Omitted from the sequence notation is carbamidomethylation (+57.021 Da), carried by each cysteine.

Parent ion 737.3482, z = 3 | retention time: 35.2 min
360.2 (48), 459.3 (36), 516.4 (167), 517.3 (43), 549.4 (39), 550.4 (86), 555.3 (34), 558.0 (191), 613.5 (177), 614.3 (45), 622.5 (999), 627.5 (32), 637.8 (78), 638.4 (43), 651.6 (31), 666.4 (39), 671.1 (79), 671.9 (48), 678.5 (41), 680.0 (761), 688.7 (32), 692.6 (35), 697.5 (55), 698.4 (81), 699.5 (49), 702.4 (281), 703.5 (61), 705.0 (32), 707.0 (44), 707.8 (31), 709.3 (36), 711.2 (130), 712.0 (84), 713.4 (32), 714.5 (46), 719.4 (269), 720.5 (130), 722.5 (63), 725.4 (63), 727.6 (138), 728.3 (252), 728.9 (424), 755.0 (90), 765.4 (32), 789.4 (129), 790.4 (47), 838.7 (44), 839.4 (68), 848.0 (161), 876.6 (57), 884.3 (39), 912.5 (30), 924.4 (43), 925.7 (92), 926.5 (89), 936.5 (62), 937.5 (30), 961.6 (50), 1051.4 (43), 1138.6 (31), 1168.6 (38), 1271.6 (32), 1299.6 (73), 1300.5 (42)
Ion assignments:
mz,ion
360.2,y(3) +ANR
459.3,y(4) +V
516.4,y(5) +G
702.4,y(6) +W
789.4,y(7) +S
936.5,y(8) +F
1051.4,y(9) +D
1138.6,y(10) +S
722.5,y(13)(2+) +SSM
666.4,b(6)
637.8,b(12)(2+)
711.2,b(13)(2+) +F
755.0,b(14)(2+) +S
848.0,b(15)(2+) +W
876.6,b(16)(2+) +G
517.3,y(5) 13C
703.5,y(6) 13C
790.4,y(7) 13C
937.5,y(8) 13C
Candidate: LTGKHETSSMSDFSWGVANR [99%]
Theoretical neutral mass: 2209.0222 Da | Error: +0.3 ppm | Matched intensity: 24% | Bond coverage: 10 of 19 | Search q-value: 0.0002 | Residues whose order the peaks leave open: L1-E6, S8-M10, A18-R20

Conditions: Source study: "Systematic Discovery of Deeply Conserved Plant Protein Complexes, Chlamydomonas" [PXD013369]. The sample was obtained from Chlamydomonas reinhardtii. Sample conditions: run type: fraction series; material: whole cells; fraction: 50. Proteins were cut into peptides with trypsin. Acquired with CID fragmentation. Fragment masses are of low resolution, good to about 0.5 m/z.